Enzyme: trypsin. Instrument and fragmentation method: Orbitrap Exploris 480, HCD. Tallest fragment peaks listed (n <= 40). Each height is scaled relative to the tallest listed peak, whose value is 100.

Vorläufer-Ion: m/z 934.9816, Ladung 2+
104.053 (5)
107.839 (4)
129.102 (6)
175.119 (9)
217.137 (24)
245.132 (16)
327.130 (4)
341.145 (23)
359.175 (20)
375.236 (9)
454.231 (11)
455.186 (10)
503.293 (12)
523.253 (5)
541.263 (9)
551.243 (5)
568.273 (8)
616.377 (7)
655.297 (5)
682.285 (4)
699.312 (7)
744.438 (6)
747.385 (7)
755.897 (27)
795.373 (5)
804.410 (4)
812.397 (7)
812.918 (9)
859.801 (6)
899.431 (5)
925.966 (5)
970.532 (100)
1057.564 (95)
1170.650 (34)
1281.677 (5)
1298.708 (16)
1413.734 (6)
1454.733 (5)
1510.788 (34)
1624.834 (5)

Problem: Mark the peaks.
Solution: 175.119 -> y1, 375.236 -> y3, 503.293 -> y4, 616.377 -> y5, 744.438 -> y6, 970.532 -> y8, 1057.564 -> y9, 1170.650 -> y10, 1298.708 -> y11, 1413.734 -> y12, 1510.788 -> y13, 755.897 -> y13++, 1624.834 -> y14, 812.918 -> y14++, 245.132 -> b2, 359.175 -> b3, 699.312 -> b6, 812.397 -> b7, 899.431 -> b8, 1281.677 -> y11-NH3, 747.385 -> y13-NH3++, 804.410 -> y14-NH3++, 682.285 -> b6-NH3, 795.373 -> b7-NH3, 217.137 -> a2, 327.130 -> NPD internal, 341.145 -> PDQ internal, 454.231 -> PDQL internal, 455.186 -> NPDQ internal, 541.263 -> PDQLS internal, 104.053 -> imm(M)

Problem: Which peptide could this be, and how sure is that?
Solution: MINPDQLSPEQIQSIR
ID confidence: 0.99